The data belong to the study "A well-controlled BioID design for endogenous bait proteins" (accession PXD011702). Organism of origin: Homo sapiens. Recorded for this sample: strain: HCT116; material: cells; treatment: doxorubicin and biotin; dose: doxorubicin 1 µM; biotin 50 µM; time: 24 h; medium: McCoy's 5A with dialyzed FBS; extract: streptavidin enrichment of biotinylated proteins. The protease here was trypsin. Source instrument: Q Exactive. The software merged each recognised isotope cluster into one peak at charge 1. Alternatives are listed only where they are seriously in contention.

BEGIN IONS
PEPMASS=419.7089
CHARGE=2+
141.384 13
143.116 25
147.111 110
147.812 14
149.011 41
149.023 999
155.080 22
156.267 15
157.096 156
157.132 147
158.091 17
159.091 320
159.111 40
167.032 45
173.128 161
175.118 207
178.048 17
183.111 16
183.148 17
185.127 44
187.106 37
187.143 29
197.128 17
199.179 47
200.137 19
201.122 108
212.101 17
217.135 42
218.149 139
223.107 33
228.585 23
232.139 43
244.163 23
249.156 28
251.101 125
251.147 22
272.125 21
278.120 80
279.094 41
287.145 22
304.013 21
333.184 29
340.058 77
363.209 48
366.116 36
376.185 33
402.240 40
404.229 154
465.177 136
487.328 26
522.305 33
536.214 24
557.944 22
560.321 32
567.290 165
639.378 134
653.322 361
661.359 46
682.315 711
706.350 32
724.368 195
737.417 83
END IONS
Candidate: GVDYWAK
Assignment confidence: confident
PTMs: none | Molecular formula: C40H55N9O11 | Monoisotopic mass: 837.4021 Da | Matched intensity: 36% | Bond coverage: 5 of 6 | Protein match: Bcl-2-associated transcription factor 1 (BCLAF1, Q9NYF8) | Taxon: Homo sapiens | Neutral mass: 837.403 Da
Annotation: 682.315 = y5; 159.091 = immonium W; 567.290 = y4; 157.096 = b2; 404.229 = y3; 218.149 = y2; 465.177 = int(DYW); 147.111 = y1; 201.122 = y2-NH3; 536.214 = int(DYWA); 272.125 = b3; 200.137 = y2-H2O